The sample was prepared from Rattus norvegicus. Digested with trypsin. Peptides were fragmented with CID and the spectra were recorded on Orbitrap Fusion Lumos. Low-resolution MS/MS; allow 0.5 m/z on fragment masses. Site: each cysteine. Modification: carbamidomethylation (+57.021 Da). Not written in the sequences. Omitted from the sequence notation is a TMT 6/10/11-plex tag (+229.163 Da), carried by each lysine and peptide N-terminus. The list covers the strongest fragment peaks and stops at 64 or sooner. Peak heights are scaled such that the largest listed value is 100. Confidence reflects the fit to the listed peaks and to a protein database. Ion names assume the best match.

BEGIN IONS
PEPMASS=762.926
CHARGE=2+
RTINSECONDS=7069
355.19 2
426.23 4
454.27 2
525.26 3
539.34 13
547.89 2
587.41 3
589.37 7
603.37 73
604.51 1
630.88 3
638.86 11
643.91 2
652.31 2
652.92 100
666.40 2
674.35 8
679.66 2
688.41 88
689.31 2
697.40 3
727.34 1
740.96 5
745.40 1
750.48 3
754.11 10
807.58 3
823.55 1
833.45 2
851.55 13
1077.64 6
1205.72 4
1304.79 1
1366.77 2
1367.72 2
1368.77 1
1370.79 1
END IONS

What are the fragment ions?
m/z 652.92: b7²⁺
m/z 688.41: b8²⁺
m/z 603.37: b6²⁺
m/z 851.55: b3
m/z 539.34: b5²⁺
m/z 754.11: parent-H2O²⁺
m/z 674.35: y6
m/z 1077.64: b5
m/z 1205.72: b6
m/z 587.41: b1
m/z 750.48: b2
m/z 823.55: a3
m/z 1304.79: b7

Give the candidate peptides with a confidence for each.
KYTPEQVAM
Confidence: very high
Close rivals: -